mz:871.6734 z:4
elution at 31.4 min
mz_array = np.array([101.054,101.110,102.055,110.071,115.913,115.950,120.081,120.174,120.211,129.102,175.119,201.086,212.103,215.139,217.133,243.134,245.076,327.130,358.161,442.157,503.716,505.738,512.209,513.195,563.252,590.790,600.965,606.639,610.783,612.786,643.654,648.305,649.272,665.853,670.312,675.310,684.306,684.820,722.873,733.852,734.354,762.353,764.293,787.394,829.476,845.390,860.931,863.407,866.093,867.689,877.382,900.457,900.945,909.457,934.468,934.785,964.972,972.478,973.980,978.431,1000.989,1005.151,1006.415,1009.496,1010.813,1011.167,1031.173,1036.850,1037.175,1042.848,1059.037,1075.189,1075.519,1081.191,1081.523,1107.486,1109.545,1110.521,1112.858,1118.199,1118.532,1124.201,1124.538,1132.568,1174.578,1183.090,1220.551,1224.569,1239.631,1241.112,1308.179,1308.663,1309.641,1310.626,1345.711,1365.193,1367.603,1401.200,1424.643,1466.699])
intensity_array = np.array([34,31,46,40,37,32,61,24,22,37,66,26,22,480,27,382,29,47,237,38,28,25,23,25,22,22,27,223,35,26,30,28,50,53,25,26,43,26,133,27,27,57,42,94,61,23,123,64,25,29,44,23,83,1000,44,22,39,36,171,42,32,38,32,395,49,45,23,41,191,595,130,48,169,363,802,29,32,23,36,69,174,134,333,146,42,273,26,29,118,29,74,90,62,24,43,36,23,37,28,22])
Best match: IEDPNDANHLTFVAEPFENGYGHTLGNSLRR (confidence 99%)
Precursor mass error: +1.2 ppm
Matched intensity: 77%
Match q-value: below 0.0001
From protein: DNA-directed RNA polymerase subunit alpha (rpoA, B2UL53)
Organism: Akkermansia muciniphila
Measured neutral mass: 3482.664 Da
Fragment annotation: {"175.119": "y1 +R", "665.853": "y12++", "722.873": "y13++ +N", "787.394": "y14++ +E", "860.931": "y15++ +F", "909.457": "y16++ +P", "606.639": "y16+++", "973.980": "y17++ +E", "1009.496": "y18++ +A", "1059.037": "y19++ +V", "1132.568": "y20++ +F", "1183.090": "y21++ +T", "1239.631": "y22++ +L", "1308.179": "y23++ +H", "1365.193": "y24++ +N", "972.478": "y26+++ +DA", "1042.848": "y28+++ +PN", "1081.191": "y29+++ +D", "1124.201": "y30+++ +E", "243.134": "b2 +IE", "358.161": "b3 +D", "1006.415": "b9", "503.716": "b9++", "1220.551": "b11 +LT", "610.783": "b11++", "684.306": "b12++ +F", "1466.699": "b13 +V", "733.852": "b13++", "900.457": "y16-H2O++", "900.945": "y16-NH3++", "964.972": "y17-H2O++", "1000.989": "y18-NH3++", "1174.578": "y21-NH3++", "675.310": "b12-H2O++", "215.139": "a2", "978.431": "a9", "201.086": "int. AE", "212.103": "int. PN", "245.076": "int. ED", "327.130": "int. DPN", "442.157": "int. DPND", "512.209": "int. PNDAN", "649.272": "int. PNDANH", "102.055": "E immonium", "110.071": "H immonium", "120.081": "F immonium", "734.354": "b13++ isotope", "1081.523": "y29+++ isotope", "1124.538": "y30+++ isotope"}

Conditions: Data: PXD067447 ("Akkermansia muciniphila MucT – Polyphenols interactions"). Sampled organism(s): Akkermansia muciniphila ATCC BAA-835. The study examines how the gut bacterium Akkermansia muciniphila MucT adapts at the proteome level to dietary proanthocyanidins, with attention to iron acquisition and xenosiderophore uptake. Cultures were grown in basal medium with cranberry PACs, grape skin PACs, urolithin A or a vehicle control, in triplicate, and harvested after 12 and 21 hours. Conditions of this sample: strain: MucT (ATCC BAA-835); material: cells; medium: basal medium; treatment: vehicle control; time: 21 h. Proteolytic enzyme: trypsin. Fragmentation was carried out by HCD, with Orbitrap Exploris 480 as the instrument.